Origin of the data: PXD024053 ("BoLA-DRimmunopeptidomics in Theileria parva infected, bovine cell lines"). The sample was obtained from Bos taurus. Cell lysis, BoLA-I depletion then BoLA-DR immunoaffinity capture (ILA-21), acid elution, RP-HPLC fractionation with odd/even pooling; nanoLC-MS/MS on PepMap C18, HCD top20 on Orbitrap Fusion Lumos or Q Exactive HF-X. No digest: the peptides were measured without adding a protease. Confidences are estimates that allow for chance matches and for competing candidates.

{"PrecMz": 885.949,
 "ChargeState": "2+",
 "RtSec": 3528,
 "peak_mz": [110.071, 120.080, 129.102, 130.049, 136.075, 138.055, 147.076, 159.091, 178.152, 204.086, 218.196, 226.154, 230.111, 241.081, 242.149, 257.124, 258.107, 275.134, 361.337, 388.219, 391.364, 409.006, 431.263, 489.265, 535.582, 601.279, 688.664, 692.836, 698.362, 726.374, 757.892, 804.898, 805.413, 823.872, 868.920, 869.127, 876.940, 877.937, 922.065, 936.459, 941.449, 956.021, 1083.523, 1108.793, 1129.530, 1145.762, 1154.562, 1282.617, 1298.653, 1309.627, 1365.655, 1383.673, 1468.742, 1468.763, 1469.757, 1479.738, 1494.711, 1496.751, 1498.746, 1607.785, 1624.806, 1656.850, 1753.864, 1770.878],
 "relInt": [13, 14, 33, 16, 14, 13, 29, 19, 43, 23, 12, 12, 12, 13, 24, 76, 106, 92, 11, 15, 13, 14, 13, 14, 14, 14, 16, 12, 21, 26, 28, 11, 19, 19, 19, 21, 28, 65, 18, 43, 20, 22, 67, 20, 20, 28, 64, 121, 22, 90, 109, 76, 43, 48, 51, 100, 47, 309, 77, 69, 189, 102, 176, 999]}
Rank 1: DIRKYEMFAQTLQQ
ID confidence: secure
Intensity explained: 69% | Bond coverage: 8 of 13 | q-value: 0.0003 | Source protein: Transitional endoplasmic reticulum ATPase (VCP, Q3ZBT1) | Location: 751-764 | Organism: Bos taurus | Neutral mass: 1769.883 Da
Assigned peaks: 120.080 F immonium | 130.049 y1-NH3 | 136.075 Y immonium | 147.076 y1 | 257.124 y2-H2O | 258.107 y2-NH3 | 275.134 y2 | 388.219 y3 | 489.265 y4 | 805.413 b6 | 876.940 parent-H2O++ | 936.459 b7 | 1083.523 b8 | 1154.562 b9 | 1282.617 b10 | 1365.655 b11-H2O | 1383.673 b11 | 1468.763 a12 | 1469.757 a12 iso1 | 1479.738 b12-NH3 | 1496.751 b12 | 1607.785 b13-NH3 | 1624.806 b13 | 1770.878 parent